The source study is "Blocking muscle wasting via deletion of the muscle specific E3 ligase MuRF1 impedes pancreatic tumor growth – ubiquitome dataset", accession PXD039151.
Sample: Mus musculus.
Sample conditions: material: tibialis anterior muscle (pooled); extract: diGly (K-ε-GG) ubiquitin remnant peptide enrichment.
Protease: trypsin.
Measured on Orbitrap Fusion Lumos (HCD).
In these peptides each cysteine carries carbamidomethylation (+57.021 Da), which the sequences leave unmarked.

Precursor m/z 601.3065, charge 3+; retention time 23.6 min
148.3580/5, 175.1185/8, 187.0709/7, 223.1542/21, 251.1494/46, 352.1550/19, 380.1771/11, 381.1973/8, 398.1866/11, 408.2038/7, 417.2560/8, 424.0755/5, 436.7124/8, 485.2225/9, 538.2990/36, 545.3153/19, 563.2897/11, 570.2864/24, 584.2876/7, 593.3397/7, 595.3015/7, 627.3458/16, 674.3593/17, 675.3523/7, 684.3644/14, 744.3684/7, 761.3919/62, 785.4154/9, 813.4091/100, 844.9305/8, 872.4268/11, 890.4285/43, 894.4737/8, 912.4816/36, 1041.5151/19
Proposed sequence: VRELEGEVESEQK(gg)R
Confidence: 99%
Precursor mass error: +0.6 ppm
Explained intensity: 64%
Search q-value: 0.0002
Protein: Myosin-2 (Myh2, G3UW82)
Residues the ladder does not order: V1-E5
Identified fragments:
175.12,y1
417.26,y2
545.32,y3
674.36,y4
761.39,y5
381.20,y5^2
890.43,y6
627.35,b5
684.36,b6
813.41,b7
912.48,b8
1041.52,b9
744.37,y5-17
872.43,y6-18
436.71,y6-18^2
894.47,b8-18
785.42,a7
595.30,precursor-18^3
187.07,int EG